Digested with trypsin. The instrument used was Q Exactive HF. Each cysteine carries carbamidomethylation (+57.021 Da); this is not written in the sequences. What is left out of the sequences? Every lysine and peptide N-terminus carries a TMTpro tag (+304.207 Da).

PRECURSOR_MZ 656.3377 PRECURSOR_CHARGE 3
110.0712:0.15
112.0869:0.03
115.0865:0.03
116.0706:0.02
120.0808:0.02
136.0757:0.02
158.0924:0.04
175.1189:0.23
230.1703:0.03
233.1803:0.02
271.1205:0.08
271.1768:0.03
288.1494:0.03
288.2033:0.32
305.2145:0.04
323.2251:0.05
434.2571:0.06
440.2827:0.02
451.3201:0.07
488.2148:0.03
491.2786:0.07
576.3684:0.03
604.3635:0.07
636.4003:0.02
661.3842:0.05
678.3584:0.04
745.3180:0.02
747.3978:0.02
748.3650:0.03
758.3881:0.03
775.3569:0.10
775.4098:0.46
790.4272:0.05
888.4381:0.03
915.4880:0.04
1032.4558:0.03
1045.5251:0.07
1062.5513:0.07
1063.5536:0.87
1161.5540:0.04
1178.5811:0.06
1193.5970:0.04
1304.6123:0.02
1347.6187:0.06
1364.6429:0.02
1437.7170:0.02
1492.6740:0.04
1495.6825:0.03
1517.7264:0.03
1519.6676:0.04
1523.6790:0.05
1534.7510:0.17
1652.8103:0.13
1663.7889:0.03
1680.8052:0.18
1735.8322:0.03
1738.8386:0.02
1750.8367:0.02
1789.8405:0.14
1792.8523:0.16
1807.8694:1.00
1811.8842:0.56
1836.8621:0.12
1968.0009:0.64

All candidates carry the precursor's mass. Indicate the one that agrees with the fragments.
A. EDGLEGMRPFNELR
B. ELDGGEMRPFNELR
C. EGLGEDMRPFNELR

Answer: C (EGLGEDMRPFNELR).

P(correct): 99%
Annotated peaks: 175.1189 = y1; 288.2033 = y2; 678.3584 = y5; 775.4098 = y6; 1062.5513 = y8; 434.2571 = b1; 491.2786 = b2; 604.3635 = b3; 661.3842 = b4; 790.4272 = b5; 158.0924 = y1-NH3; 271.1768 = y2-NH3; 758.3881 = y6-NH3; 1045.5251 = y8-NH3; 888.4381 = b13-NH3++; 576.3684 = a3; 488.2148 = int(PFNE); 112.0869 = Imm-R-NH3; 120.0808 = Imm-F; 305.2145 = cleaved tag